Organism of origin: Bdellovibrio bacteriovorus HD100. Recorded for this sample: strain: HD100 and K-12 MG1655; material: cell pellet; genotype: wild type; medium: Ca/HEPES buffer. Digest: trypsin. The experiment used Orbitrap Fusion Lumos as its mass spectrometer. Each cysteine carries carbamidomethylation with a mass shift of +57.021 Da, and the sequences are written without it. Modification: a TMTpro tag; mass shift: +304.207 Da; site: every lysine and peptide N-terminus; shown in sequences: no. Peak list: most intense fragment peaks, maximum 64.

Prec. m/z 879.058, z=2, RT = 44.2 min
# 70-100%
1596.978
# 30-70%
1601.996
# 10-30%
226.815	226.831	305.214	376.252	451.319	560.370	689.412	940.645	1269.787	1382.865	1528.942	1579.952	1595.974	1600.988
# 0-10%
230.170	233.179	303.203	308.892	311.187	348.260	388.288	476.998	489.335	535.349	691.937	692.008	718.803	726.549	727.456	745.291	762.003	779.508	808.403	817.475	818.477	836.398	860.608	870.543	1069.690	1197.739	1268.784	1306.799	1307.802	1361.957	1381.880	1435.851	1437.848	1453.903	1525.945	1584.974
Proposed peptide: ALAEQGKK (99%)
Modifications: only the fixed ones
Share of listed intensity explained: 26%
Bonds covered: 6 of 7
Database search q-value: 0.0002
Species: Bdellovibrio bacteriovorus
Fragment matches:
305.21: tag ion
348.26: a1
376.25: b1
451.32: y1
489.34: b2
560.37: b3
689.41: b4
817.48: b5
870.54: precursor-NH3^2
940.65: y3
1197.74: y5
1268.78: y6
1269.79: y6 M+1
1306.80: b7
1381.88: y7